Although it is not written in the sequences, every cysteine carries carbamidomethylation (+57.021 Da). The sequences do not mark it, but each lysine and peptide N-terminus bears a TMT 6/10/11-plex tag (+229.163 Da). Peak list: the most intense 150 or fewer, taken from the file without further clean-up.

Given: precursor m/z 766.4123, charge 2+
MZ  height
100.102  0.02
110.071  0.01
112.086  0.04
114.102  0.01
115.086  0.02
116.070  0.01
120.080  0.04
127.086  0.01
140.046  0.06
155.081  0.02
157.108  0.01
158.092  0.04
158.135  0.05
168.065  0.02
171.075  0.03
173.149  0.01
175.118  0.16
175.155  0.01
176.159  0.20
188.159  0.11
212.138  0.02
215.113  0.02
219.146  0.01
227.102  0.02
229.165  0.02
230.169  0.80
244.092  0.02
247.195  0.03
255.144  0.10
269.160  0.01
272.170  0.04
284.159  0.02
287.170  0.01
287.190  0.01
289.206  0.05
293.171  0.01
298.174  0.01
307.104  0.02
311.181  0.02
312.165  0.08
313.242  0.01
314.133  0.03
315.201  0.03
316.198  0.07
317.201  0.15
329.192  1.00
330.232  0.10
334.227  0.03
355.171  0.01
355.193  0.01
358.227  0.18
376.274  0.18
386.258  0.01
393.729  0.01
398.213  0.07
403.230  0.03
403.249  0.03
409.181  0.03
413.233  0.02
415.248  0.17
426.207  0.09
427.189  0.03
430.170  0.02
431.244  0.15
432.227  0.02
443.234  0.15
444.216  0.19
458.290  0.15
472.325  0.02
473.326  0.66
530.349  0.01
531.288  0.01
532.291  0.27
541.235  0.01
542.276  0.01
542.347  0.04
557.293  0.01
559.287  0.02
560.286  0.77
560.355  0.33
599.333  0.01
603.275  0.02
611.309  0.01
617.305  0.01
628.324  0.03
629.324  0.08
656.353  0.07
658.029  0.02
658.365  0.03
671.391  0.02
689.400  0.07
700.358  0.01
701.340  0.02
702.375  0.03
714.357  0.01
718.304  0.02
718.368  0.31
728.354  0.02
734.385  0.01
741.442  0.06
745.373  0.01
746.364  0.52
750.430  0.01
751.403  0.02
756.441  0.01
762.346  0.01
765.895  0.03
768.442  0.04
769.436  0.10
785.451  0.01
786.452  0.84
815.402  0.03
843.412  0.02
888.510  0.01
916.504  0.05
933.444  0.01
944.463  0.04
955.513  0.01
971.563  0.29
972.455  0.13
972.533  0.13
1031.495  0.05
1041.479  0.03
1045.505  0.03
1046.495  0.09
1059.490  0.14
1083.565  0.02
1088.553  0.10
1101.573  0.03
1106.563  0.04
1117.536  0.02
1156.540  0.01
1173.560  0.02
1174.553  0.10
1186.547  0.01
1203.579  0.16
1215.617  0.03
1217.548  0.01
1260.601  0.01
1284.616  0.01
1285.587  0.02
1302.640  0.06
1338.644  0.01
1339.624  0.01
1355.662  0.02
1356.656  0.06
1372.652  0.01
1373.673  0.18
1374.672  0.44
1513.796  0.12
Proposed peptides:
1. SNEWPESPK, probability 99%
Modifications: only the fixed ones
Mass error: +1.1 ppm
Share of listed intensity explained: 49%
Bond coverage: 8 of 8
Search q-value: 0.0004
Source protein: Uncharacterized protein (NEMVEDRAFT_v1g91061, A7RRW9)
Location: 761-769
Taxon: Nematostella vectensis
Order not fixed by the main ion series: none
Peak assignments:
int PE 227.102
intact tag 230.169
int NE 244.092
a1+ 289.206
int PES 314.133
b1+ 317.201
y1+ 376.274
y5++ 393.729
a2+ 403.249
b2-H2O+ 413.233
int NEW 430.170
b2+ 431.244
y2+ 473.326
a3+ 532.291
b3-H2O+ 542.276
y3-H2O+ 542.347
b3+ 560.286
y3+ 560.355
y4-H2O+ 671.391
y4+ 689.400
a4+ 718.368
b4-H2O+ 728.354
b4+ 746.364
y5-H2O+ 768.442
y5+ 786.452
b5+ 843.412
a6+ 944.463
y6-NH3+ 955.513
b6+ 972.455
y6+ 972.533
a7+ 1031.495
b7-H2O+ 1041.479
b7+ 1059.490
y7-H2O+ 1083.565
y7+ 1101.573
b8+ 1156.540
y8+ 1215.617

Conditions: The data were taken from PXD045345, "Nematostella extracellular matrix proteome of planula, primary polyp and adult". The sample derives from Nematostella vectensis. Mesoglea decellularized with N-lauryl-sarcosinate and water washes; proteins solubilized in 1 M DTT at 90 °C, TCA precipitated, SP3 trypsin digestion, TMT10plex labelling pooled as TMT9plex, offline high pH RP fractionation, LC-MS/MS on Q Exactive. Recorded for this sample: material: decellularized mesoglea (extracellular matrix). enzyme=trypsin. The instrument in this experiment was Q Exactive.